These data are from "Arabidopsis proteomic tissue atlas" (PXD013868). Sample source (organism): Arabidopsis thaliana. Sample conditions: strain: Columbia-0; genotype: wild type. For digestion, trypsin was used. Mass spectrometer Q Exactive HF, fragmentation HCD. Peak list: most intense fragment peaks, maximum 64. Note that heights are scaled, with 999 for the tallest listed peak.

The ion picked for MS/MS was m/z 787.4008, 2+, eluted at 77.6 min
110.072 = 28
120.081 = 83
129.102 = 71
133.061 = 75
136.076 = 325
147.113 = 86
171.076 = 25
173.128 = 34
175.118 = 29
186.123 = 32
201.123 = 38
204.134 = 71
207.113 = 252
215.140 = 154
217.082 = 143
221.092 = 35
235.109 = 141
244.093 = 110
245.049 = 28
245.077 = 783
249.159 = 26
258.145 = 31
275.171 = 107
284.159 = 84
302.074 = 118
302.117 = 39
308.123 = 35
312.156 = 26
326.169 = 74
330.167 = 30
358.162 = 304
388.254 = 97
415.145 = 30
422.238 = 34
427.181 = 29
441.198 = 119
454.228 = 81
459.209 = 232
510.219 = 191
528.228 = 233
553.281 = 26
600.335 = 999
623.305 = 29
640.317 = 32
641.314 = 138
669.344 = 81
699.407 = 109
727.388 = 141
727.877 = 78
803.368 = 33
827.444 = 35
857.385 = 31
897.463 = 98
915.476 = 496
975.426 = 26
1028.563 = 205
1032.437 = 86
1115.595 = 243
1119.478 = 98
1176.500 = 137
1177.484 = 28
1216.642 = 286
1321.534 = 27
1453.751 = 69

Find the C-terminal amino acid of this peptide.
Lysine (K).

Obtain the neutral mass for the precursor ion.
By the relation M = (m/z − 1.00728) × 2, M is 1572.787 Da.

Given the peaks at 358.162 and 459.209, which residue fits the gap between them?
With a residue mass of 101.048, threonine (T) matches the gap of 101.047.

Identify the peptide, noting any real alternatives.
DEITSIESVPDLQK (very strong, 99%)

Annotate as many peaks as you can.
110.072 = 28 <?>
120.081 = 83 <?>
129.102 = 71 <y1-H2O>
133.061 = 75 <?>
136.076 = 325 <?>
147.113 = 86 <y1>
171.076 = 25 <?>
173.128 = 34 <SI-CO internal>
175.118 = 29 <?>
186.123 = 32 <?>
201.123 = 38 <SI internal>
204.134 = 71 <?>
207.113 = 252 <?>
215.140 = 154 <IT internal>
217.082 = 143 <a2>
221.092 = 35 <?>
235.109 = 141 <?>
244.093 = 110 <?>
245.049 = 28 <?>
245.077 = 783 <b2>
249.159 = 26 <?>
258.145 = 31 <y2-NH3>
275.171 = 107 <y2>
284.159 = 84 <SVP internal>
302.074 = 118 <?>
302.117 = 39 <?>
308.123 = 35 <?>
312.156 = 26 <VPD internal>
326.169 = 74 <PDL internal>
330.167 = 30 <a3>
358.162 = 304 <b3>
388.254 = 97 <y3>
415.145 = 30 <?>
422.238 = 34 <?>
427.181 = 29 <?>
441.198 = 119 <b4-H2O>
454.228 = 81 <PDLQ internal>
459.209 = 232 <b4>
510.219 = 191 <?>
528.228 = 233 <b5-H2O>
553.281 = 26 <?>
600.335 = 999 <y5>
623.305 = 29 <?>
640.317 = 32 <?>
641.314 = 138 <b6-H2O>
669.344 = 81 <?>
699.407 = 109 <y6>
727.388 = 141 <?>
727.877 = 78 <?>
803.368 = 33 <?>
827.444 = 35 <?>
857.385 = 31 <b8-H2O>
897.463 = 98 <y8-H2O>
915.476 = 496 <y8>
975.426 = 26 <?>
1028.563 = 205 <y9>
1032.437 = 86 <?>
1115.595 = 243 <y10>
1119.478 = 98 <?>
1176.500 = 137 <?>
1177.484 = 28 <?>
1216.642 = 286 <y11>
1321.534 = 27 <?>
1453.751 = 69 <?>

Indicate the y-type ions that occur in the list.
y1, y2, y3, y5, y6, y8, y9, y10 and y11.